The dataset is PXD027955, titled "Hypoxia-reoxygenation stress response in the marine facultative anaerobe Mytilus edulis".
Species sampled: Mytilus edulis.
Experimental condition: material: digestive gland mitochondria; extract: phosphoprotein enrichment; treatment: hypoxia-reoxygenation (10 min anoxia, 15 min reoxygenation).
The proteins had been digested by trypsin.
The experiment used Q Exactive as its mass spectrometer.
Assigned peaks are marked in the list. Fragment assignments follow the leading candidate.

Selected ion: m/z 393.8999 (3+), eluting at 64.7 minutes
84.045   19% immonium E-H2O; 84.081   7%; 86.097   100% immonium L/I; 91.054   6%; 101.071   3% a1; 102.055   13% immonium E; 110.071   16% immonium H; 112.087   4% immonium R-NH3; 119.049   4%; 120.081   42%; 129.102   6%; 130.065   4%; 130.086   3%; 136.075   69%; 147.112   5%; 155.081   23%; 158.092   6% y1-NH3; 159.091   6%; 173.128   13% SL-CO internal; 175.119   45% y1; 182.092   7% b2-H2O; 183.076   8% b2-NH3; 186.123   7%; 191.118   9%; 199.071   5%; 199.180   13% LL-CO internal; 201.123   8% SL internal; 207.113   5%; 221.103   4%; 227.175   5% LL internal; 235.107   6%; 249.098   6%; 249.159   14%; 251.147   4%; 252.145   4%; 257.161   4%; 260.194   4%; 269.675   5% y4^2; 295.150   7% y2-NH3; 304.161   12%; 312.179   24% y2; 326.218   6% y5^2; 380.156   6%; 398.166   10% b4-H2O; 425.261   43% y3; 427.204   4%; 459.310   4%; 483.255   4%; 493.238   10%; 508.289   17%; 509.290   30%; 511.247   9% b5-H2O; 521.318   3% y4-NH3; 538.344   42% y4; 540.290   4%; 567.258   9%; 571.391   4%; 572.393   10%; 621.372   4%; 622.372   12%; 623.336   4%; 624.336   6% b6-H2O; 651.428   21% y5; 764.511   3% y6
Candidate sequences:
1) QAESLLLIHR | 0.99
Modified residues: none; Calculated mass: 1178.6772 Da; Matched intensity: 54%; Bonds covered: 6 of 9; Source protein: SH2 domain-containing protein (MEDL_60493, A0A8S3USY5); Taxon: Mytilus edulis; Observed mass: 1178.678 Da